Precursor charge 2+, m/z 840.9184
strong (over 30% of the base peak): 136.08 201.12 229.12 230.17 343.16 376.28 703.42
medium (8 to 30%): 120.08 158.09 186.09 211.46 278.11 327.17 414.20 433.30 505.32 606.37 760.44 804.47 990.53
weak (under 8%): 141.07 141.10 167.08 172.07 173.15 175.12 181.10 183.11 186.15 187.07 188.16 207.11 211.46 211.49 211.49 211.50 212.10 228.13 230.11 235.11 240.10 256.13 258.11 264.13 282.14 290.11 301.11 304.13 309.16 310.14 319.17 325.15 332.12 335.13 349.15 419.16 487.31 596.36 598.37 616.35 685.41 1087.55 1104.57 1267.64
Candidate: DINAYNGETPTEK[TMT6plex]
Estimated confidence: near certain
Mods: a TMT 6/10/11-plex tag on K13
Elemental formula: C69[13C]4H114N17[15N]O27
Error: +1.0 ppm
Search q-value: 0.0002
Protein match: Peroxiredoxin-6 (Prdx6, O08709)
Peak assignments:
tag ion 230.17
y4 703.42
a2 201.12
y1 376.28
b3 343.16
imm(Y) 136.08
b2 229.12
y5 804.47
b4 414.20
y2 505.32
int NA 186.09
y3 606.37
int NA-CO 158.09
y7 990.53
int YN 278.11
int NAY 349.15
int NGE 301.11
int IN 228.13
y4-H2O 685.41
y8 1104.57
b3-H2O 325.15
int NG 172.07
y8-NH3 1087.55
int YNG 335.13
y2-H2O 487.31
int AY-CO 207.11
y9 1267.64
int GE 187.07
int AY 235.11

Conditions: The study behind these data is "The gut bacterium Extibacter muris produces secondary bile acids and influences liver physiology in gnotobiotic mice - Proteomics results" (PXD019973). The sample under study is from Mus musculus. Experimental condition: material: liver. Proteolytic enzyme: trypsin. What were the spectra measured on? Q Exactive HF.